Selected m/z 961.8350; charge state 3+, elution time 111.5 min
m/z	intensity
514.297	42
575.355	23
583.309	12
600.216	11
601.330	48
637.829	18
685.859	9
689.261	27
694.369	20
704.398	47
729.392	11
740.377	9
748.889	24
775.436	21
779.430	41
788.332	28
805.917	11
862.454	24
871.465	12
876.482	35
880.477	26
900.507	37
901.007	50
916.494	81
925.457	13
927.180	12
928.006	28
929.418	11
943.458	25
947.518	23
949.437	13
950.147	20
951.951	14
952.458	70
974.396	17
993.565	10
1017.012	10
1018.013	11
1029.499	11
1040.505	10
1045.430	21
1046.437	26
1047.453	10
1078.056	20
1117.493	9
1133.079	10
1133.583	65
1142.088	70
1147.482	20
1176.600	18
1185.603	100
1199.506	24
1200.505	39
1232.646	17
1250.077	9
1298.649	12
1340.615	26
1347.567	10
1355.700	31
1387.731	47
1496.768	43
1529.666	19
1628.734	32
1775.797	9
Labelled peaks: 514.297 y4, 601.330 y5 +S, 729.392 y6 +Q, 1029.499 y9 +DNA, 1496.768 y14, 748.889 y14^2+, 637.829 b12^2+, 1387.731 b13 +L, 694.369 b13^2+, 871.465 b17^2+, 928.006 b18^2+ +L, 1078.056 b21^2+ +DNA, 1142.088 b22^2+ +Q, 1185.603 b23^2+ +S, 1298.649 b25^2+ +PE, 740.377 y14-NH3^2+, 685.859 b13-NH3^2+, 805.917 b16-H2O^2+, 862.454 b17-H2O^2+, 1133.079 b22-H2O^2+, 1133.583 b22-NH3^2+, 1176.600 b23-H2O^2+, 583.309 internal-PGSILD
Assignment: SNQGRPYTLSVALPGSILDNAQSPELR (confidence 0.90)
Formula: C124H203N37O42 | Precursor mass error: -1.9 ppm | Share of listed intensity explained: 40% | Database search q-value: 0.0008 | Source protein: 28S rRNA (uridine-N(3))-methyltransferase (Spout1, Q3UHX9) | Protein's organism: Mus musculus

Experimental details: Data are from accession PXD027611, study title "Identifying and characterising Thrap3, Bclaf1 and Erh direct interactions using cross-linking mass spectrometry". This sample is of Mus musculus origin. The sample: strain: mouse embryonic stem cells; material: nuclear extract; treatment: DSSO cross-linking; extract: anti-ARID1A immunoprecipitation, high-pH reversed-phase fractionated. Proteins were cut into peptides with trypsin. Spectra were acquired by CID fragmentation; the instrument was Orbitrap Fusion Lumos.